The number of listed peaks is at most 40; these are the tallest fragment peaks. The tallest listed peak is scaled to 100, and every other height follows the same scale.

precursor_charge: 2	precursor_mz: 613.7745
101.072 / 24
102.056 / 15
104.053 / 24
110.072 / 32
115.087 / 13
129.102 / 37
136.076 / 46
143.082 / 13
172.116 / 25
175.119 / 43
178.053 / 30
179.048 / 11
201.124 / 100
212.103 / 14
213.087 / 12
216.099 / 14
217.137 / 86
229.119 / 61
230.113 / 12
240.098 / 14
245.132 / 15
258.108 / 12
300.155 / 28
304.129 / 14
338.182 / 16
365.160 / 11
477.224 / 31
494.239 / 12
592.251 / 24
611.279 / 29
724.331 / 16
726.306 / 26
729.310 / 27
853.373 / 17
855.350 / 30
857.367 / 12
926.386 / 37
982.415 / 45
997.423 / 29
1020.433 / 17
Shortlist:
1) MIEETETSMR, highly likely, 95%
Formula: C48H83N13O20S2; Precursor mass error: +2.1 ppm; Bonds covered: 5 of 9
Ion assignments:
y1	175.119
y4	494.239
y6	724.331
y7	853.373
y8	982.415
b2	245.132
a2	217.137
immonium E	102.056
immonium M	104.053
Likely co-fragmented peptide: DLAAEDSGEYR/2 at m/z 613.27, with b2 229.119, b3 300.155, y2 338.182, y5 611.279, y6 726.306, y7 855.350, y8 926.386, y9 997.423

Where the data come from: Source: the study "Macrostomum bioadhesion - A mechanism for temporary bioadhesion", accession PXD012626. organism=Macrostomum lignano. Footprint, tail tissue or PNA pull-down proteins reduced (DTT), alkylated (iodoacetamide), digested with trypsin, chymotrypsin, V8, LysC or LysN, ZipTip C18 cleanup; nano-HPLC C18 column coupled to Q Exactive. Recorded for this sample: strain: DV1; material: tail tissue; extract: deglycosylated. Digest: trypsin. The peptide ions were fragmented by HCD; the mass spectrometer was Q Exactive.